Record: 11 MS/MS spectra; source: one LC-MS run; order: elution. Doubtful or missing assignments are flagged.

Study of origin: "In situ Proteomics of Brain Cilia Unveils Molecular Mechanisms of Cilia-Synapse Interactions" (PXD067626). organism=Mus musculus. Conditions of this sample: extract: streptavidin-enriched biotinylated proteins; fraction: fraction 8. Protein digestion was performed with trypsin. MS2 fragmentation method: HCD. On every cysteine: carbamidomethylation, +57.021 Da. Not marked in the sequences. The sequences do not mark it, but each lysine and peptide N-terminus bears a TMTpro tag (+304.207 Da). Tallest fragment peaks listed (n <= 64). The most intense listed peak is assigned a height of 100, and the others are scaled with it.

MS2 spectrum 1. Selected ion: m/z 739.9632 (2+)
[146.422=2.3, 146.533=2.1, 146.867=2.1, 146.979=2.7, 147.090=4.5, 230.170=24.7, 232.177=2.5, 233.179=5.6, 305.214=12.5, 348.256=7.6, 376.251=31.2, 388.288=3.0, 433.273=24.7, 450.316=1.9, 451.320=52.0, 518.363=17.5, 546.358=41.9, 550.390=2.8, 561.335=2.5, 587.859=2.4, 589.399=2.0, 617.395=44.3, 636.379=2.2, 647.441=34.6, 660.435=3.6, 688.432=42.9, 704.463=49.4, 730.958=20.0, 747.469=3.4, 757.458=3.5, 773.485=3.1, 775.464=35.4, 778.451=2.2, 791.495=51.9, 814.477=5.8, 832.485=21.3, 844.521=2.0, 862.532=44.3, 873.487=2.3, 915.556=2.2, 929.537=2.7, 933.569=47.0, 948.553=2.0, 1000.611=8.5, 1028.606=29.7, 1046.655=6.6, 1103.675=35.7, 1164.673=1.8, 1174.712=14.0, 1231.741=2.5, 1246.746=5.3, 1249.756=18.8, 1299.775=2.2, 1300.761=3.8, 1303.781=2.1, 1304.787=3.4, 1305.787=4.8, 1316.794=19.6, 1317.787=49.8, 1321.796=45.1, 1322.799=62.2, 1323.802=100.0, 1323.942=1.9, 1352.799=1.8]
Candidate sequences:
- AGIAASGPVK [99%]
Bond coverage: 9 of 9 | Protein: Microtubule-associated protein 1B (Map1b, P14873) | Organism: Mus musculus | Observed mass: 1477.912 Da
Identified fragments: cleaved tag 305.214, a1 348.256, b1 376.251, b2 433.273, y1 451.320, a3 518.363, b3 546.358, y2 550.390, a4 589.399, b4 617.395, y3 647.441, a5 660.435, b5 688.432, y4 704.463, parent-18^2 730.958, a6 747.469, b6-18 757.458, y5-18 773.485, b6 775.464, y5 791.495, b7-18 814.477, b7 832.485, y6-18 844.521, y6 862.532, y7-18 915.556, b8 929.537, y7 933.569, a9 1000.611, b9 1028.606, y8 1046.655, y9 1103.675

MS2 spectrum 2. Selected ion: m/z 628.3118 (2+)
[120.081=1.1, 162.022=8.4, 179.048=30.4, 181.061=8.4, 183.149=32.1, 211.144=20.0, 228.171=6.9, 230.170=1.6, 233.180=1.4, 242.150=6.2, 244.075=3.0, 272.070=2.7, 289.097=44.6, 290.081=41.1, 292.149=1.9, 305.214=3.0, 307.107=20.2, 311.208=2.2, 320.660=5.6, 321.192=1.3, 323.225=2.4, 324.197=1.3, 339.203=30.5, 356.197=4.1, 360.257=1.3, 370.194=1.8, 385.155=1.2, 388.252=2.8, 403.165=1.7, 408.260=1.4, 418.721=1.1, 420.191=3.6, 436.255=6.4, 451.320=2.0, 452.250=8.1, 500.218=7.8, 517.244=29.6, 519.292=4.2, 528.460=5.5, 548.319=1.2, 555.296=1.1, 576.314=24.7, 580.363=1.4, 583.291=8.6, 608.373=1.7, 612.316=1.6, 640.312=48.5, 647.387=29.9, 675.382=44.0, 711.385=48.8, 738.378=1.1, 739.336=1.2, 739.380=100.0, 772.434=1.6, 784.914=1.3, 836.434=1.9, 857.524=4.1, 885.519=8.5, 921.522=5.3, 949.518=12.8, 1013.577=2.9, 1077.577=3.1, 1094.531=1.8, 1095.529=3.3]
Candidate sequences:
- M[Oxidation]MGVPLQC [50%]
- MM[Oxidation]GVPLQC [45%]
Protein: Glutamate decarboxylase 2 (Gad2, P48320) | Organism: Mus musculus | Observed mass: 1254.609 Da
Identified fragments, taking the likeliest candidate: y1 179.048, internal-PL-28 183.149, internal-PL 211.144, internal-LQ 242.150, y2-18 289.097, y2-17 290.081, cleaved tag 305.214, y2 307.107, internal-PLQ 339.203, y3-17 403.165, y3 420.191, b1 452.250, y4-17 500.218, y4 517.244, b2-64 519.292, a2 555.296, b3-64 576.314, b2 583.291, a3 612.316, b3 640.312, b4-64 675.382, a4 711.385, b4 739.380, b5-64 772.434, b5 836.434, b6-64 885.519, a6 921.522, b6 949.518, b7-64 1013.577, b7 1077.577

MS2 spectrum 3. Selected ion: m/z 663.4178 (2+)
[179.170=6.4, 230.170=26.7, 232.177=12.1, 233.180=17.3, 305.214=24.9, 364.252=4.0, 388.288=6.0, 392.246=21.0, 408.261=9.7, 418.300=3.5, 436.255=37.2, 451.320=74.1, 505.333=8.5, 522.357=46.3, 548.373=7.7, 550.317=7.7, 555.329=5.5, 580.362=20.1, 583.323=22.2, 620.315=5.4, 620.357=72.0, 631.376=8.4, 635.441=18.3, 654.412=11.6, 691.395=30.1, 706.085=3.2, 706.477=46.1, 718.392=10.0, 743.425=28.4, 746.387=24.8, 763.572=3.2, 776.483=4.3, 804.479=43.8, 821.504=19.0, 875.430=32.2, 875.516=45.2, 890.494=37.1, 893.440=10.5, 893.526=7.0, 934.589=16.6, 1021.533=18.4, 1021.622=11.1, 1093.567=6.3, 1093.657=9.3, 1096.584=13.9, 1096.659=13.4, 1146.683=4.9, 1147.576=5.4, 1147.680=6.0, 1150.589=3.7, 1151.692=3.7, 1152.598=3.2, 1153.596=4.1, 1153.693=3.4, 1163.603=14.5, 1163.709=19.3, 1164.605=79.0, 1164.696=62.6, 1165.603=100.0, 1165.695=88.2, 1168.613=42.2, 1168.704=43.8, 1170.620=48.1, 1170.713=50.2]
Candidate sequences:
- SLDALAK [99%]
Bond coverage: 6 of 6 | Protein: T-complex protein 1 subunit zeta (Cct6a, P80317) | Organism: Mus musculus | Observed mass: 1324.821 Da
Identified fragments: cleaved tag 305.214, a1 364.252, b1 392.246, y1 451.320, b2 505.333, y2 522.357, b3 620.357, y3 635.441, parent-18^2 654.412, b4 691.395, y4 706.477, a5 776.483, b5 804.479, y5 821.504, b6 875.516, y6 934.589

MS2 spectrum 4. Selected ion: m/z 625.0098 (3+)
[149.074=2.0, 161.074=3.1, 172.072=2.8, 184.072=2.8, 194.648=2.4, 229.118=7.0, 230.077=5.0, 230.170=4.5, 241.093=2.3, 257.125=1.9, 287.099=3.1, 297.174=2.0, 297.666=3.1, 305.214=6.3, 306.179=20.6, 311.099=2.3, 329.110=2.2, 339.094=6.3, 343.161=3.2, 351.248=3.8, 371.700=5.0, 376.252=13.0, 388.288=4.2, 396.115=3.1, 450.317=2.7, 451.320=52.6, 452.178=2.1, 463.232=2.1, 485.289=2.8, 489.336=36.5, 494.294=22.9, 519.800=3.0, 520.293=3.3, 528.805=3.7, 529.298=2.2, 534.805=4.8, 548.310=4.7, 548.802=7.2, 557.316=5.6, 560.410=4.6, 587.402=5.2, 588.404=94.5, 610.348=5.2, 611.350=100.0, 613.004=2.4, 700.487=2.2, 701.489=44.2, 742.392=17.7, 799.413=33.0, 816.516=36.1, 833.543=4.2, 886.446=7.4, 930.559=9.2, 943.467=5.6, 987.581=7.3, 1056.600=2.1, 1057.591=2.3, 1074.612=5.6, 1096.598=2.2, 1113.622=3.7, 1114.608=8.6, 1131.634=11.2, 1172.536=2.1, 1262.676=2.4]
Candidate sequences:
- ALVIDNGSGMCK [99%]
Bond coverage: 11 of 11 | Protein: Actin, cytoplasmic 2 (Actg1, P63260) | Organism: Mus musculus | Observed mass: 1872.008 Da
Identified fragments: internal-NG 172.072, internal-ID 229.118, internal-DN 230.077, internal-DNG 287.099, y2-17^2 297.666, cleaved tag 305.214, y2^2 306.179, internal-IDN 343.161, y3^2 371.700, b1 376.252, y1 451.320, y6-18^2 463.232, b2 489.336, a3 560.410, b3 588.404, y2 611.350, b4 701.489, y3 742.392, y4 799.413, b5 816.516, y5 886.446, b6 930.559, y6 943.467, b7 987.581, b8-18 1056.600, b8-17 1057.591, b8 1074.612, b9-18 1113.622, b9-17 1114.608, b9 1131.634, y8 1172.536, b10 1262.676

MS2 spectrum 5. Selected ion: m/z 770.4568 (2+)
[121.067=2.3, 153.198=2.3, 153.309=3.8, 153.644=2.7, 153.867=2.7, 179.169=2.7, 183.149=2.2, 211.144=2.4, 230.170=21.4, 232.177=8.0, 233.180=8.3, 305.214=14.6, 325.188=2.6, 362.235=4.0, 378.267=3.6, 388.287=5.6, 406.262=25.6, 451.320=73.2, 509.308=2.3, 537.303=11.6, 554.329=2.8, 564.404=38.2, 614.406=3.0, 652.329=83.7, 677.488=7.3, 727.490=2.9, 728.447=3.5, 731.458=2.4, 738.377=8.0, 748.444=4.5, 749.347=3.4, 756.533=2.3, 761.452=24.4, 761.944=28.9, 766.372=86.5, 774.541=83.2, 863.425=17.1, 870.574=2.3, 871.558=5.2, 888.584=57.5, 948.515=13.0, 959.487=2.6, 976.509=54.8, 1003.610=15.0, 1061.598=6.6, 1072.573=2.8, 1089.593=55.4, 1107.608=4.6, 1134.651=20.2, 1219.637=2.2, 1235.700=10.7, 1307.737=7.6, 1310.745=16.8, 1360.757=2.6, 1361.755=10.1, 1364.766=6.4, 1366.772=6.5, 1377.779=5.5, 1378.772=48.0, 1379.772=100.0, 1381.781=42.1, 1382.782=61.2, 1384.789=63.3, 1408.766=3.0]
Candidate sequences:
- TMDNPLLK [99%]
Bond coverage: 7 of 7 | Protein: Beta-soluble NSF attachment protein (Napb, P28663) | Organism: Mus musculus | Observed mass: 1538.899 Da
Identified fragments: internal-PL-28 183.149, internal-PL 211.144, cleaved tag 305.214, internal-NPL 325.188, a1 378.267, b1 406.262, y1 451.320, a2 509.308, b2 537.303, y2 564.404, b3 652.329, y3 677.488, a4 738.377, b4-17 749.347, y4-18 756.533, parent-18^2 761.452, parent-17^2 761.944, b4 766.372, y4 774.541, b5 863.425, y5-17 871.558, y5 888.584, a6 948.515, b6-17 959.487, b6 976.509, y6 1003.610, a7 1061.598, b7-17 1072.573, b7 1089.593, y7 1134.651

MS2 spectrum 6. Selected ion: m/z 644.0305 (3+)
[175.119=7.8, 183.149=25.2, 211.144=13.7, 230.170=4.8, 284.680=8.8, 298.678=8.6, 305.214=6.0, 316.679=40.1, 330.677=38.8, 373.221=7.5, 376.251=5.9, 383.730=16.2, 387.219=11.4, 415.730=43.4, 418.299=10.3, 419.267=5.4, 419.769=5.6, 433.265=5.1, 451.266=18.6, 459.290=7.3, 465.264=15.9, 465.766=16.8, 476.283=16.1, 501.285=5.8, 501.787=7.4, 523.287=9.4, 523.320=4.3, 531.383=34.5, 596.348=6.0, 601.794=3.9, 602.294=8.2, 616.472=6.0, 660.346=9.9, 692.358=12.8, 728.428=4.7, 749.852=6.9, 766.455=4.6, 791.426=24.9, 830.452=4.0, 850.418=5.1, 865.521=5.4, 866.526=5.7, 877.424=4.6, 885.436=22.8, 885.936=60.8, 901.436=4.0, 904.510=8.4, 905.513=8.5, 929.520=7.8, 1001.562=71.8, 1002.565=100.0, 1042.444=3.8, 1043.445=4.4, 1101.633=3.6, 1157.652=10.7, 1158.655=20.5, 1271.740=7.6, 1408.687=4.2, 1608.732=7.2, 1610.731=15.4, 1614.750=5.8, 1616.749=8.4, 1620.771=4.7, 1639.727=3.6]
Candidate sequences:
- M[Oxidation]AHLGVPIVTDSTLR [99%]
Bond coverage: 10 of 14 | Protein: Syntaxin-binding protein 1 (Stxbp1, O08599) | Organism: Mus musculus | Observed mass: 1929.070 Da
Identified fragments: y1 175.119, cleaved tag 305.214, b3^2 330.677, b4^2 387.219, b5^2 415.730, b2-64 459.290, b6^2 465.264, b6^2 isotope 465.766, y4 476.283, y9^2 501.285, b2 523.287, b3-64 596.348, b3 660.346, y6 692.358, b5-64 766.455, y7 791.426, b5 830.452, b6-64 865.521, b6-64 isotope 866.526, y8 904.510, y8 isotope 905.513, b6 929.520, y9 1001.562, y11 1157.652

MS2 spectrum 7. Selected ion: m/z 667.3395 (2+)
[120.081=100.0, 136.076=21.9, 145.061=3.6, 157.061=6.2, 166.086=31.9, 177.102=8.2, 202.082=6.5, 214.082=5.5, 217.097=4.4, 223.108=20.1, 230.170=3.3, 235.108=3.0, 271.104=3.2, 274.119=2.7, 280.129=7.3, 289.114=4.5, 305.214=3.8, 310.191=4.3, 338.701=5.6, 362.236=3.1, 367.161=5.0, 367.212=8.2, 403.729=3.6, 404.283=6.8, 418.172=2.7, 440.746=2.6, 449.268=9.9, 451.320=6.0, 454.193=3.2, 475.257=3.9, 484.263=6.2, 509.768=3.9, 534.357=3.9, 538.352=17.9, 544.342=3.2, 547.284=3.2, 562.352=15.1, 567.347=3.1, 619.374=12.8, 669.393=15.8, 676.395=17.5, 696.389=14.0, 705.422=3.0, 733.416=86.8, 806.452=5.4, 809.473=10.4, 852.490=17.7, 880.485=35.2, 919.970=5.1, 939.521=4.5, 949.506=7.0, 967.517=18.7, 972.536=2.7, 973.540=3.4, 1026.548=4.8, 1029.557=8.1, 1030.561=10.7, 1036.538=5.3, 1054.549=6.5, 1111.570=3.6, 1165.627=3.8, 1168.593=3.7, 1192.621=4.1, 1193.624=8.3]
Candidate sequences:
- GSLGGGFSSGGF [99%]
Bond coverage: 11 of 11 | Protein: Keratin, type I cytoskeletal 10 (KRT10, P13645) | Organism: Homo sapiens | Observed mass: 1332.664 Da
Identified fragments: immonium F 120.081, internal-SG 145.061, y1 166.086, internal-SGG 202.082, internal-FS-18 217.097, y2 223.108, internal-FS 235.108, y3 280.129, internal-SSGG 289.114, cleaved tag 305.214, b1 362.236, y4 367.161, b2 449.268, y5 454.193, a3 534.357, b3-18 544.342, b3 562.352, b4 619.374, b5 676.395, a6 705.422, b6 733.416, a7 852.490, b7 880.485, a8 939.521, b8-18 949.506, b8 967.517, a9 1026.548, b9-18 1036.538, b9 1054.549, b10 1111.570, b11 1168.593

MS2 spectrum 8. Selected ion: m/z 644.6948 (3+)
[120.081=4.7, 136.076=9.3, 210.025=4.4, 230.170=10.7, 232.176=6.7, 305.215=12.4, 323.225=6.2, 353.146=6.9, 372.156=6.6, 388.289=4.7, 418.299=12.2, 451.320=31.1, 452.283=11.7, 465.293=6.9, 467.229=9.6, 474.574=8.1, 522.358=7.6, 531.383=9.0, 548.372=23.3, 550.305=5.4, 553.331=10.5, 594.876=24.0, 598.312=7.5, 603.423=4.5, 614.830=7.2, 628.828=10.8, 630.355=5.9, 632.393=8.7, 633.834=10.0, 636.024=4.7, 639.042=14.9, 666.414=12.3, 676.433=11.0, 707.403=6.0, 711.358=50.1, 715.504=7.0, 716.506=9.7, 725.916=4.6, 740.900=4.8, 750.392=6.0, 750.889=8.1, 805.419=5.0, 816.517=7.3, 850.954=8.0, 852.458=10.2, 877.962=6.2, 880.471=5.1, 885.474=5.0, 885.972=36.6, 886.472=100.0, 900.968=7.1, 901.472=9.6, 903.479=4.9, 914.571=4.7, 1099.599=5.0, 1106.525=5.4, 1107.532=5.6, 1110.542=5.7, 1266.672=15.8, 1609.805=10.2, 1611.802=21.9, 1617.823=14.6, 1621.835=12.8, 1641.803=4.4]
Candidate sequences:
- FTLPGPSTEGPAK with a sodium ion in place of a proton (+21.982 Da); the site is not settled [90%]
Protein: Protein rogdi homolog (Rogdi, Q3TDK6) | Organism: Mus musculus | Observed mass: 1931.063 Da
Identified fragments: immonium F 120.081, cleaved tag 305.215, y1 451.320, b1 452.283, y2 522.358, b2 553.331, y10^2 633.834, b3 666.414, y4 676.433, y12^2 740.900, y10 1266.672

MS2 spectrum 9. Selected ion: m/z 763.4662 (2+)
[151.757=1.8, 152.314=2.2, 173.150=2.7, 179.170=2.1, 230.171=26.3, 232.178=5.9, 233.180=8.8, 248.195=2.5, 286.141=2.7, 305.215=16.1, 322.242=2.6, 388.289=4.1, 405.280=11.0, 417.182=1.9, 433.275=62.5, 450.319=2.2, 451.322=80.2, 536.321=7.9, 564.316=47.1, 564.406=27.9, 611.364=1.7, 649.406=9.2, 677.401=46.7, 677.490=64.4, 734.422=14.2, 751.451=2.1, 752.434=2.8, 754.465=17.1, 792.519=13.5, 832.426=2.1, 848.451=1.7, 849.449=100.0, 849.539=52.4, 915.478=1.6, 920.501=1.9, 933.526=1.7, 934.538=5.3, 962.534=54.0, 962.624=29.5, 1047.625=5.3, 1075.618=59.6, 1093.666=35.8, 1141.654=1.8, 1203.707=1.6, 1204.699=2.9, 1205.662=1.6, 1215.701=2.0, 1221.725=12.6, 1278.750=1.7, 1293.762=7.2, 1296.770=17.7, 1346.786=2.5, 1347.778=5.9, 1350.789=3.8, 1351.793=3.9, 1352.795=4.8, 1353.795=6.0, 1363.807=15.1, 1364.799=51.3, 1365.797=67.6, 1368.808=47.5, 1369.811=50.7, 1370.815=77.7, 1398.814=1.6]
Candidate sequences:
- QMLGDLIK [99%]
Bond coverage: 7 of 7 | Observed mass: 1524.918 Da
Identified fragments: internal-LGD 286.141, cleaved tag 305.215, a1 405.280, internal-MLGD 417.182, b1 433.275, y1 451.322, a2 536.321, b2 564.316, y2 564.406, a3 649.406, b3 677.401, y3 677.490, b4 734.422, parent-18^2 754.465, y4 792.519, b5-17 832.426, b5 849.449, y5 849.539, a6 934.538, b6 962.534, y6 962.624, a7 1047.625, b7 1075.618, y7 1093.666

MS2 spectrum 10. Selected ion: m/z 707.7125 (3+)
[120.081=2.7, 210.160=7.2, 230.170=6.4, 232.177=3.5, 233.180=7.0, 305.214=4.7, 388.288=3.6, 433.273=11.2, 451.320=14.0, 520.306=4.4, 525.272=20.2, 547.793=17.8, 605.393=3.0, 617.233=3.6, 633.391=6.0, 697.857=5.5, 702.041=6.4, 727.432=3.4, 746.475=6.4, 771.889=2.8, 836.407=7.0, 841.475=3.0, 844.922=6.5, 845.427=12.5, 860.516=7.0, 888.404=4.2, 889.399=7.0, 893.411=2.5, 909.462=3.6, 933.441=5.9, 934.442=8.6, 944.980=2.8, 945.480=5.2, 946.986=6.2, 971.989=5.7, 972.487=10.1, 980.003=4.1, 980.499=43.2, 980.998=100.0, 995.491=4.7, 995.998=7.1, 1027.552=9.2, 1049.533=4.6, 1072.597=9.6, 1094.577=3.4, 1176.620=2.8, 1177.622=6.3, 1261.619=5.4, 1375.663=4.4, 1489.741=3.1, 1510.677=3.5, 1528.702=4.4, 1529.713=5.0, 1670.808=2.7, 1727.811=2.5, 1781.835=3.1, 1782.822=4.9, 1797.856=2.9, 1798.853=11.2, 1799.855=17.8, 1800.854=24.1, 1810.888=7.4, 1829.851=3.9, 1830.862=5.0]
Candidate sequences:
- QSIINPDWNFEK with a sodium ion in place of a proton (+21.982 Da) (unlocalised) [90%]
Protein: Vesicle-fusing ATPase (Nsf, P46460) | Organism: Mus musculus | Observed mass: 2120.116 Da
Identified fragments: immonium F 120.081, cleaved tag 305.214, b1 433.273, y1 451.320, b2 520.306, a3 605.393, b3 633.391, parent-17^3 702.041, y3 727.432, b4 746.475, y4 841.475, b5 860.516, y5 1027.552, b7 1094.577, y7 1261.619, y8 1375.663, b11 1670.808

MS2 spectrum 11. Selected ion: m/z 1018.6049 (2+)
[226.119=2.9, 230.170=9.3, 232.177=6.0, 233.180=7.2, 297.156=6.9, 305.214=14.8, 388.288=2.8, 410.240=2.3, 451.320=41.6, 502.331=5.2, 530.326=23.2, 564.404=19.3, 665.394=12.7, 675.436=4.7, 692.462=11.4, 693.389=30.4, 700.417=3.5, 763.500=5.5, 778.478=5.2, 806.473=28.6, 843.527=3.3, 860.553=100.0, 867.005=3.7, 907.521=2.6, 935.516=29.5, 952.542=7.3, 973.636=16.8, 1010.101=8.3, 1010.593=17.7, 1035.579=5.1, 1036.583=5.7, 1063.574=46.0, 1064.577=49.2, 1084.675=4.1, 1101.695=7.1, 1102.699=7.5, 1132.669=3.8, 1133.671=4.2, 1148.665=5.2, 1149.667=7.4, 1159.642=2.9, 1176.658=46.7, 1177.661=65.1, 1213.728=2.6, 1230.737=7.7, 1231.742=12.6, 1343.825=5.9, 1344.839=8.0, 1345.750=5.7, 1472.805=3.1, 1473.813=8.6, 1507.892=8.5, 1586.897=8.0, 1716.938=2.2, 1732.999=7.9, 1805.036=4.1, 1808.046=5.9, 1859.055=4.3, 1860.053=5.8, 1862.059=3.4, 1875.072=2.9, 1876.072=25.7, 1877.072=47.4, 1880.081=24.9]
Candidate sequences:
- PQYLEQLPAQLK [99%]
Bond coverage: 10 of 11 | Protein: Glutathione S-transferase Mu 5 (Gstm5, P48774) | Organism: Mus musculus | Observed mass: 2035.195 Da
Identified fragments: internal-PAQ 297.156, cleaved tag 305.214, internal-QLPA 410.240, y1 451.320, a2 502.331, b2 530.326, y2 564.404, a3 665.394, y3-17 675.436, y3 692.462, b3 693.389, y4 763.500, a4 778.478, b4 806.473, y5-17 843.527, y5 860.553, a5 907.521, b5 935.516, y6 973.636, parent-17^2 1010.101, a6 1035.579, a6 isotope 1036.583, b6 1063.574, b6 isotope 1064.577, y7-17 1084.675, y7 1101.695, y7 isotope 1102.699, a7 1148.665, a7 isotope 1149.667, b7-17 1159.642, b7 1176.658, b7 isotope 1177.661, y8 1230.737, y9 1343.825, y9 isotope 1344.839, b10 1472.805